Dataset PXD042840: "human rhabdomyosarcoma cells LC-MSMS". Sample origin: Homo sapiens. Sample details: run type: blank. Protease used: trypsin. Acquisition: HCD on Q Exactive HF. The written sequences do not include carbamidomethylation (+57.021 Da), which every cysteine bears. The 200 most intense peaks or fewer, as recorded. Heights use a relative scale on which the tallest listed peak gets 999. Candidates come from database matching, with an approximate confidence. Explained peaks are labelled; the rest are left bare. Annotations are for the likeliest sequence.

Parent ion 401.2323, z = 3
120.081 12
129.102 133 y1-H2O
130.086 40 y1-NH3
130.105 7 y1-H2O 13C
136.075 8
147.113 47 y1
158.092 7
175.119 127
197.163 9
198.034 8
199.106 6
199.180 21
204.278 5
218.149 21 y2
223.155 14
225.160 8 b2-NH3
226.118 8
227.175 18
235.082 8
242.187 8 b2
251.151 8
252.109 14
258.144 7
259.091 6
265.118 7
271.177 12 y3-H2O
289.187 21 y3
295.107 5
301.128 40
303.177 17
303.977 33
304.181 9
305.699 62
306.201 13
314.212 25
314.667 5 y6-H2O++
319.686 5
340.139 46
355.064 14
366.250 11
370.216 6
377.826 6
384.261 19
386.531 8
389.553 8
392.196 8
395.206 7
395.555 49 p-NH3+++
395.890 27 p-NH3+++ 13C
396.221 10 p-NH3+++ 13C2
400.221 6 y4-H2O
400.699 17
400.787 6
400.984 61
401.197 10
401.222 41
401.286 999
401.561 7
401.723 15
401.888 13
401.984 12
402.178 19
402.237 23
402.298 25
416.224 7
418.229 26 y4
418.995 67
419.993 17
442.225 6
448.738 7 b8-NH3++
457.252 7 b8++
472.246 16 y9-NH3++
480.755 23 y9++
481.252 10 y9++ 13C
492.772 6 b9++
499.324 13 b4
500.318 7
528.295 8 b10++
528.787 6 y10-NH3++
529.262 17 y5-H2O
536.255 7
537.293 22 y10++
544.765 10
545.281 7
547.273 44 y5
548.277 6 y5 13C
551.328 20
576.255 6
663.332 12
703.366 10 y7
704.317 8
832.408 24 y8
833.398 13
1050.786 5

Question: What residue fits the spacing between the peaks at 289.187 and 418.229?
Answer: The spacing of 129.042 matches glutamate (E), whose residue mass is 129.043.

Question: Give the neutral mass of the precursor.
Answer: Neutral mass: 1200.675 Da; formula: (m/z − 1.00728) × 3.

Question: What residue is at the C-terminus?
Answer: It is lysine (K).

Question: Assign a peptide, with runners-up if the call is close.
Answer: KIKEGVEEAAK
Confidence in the match: secure

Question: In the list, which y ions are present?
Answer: y1, y2, y3, y4, y5, y7, y8, y9 and y10.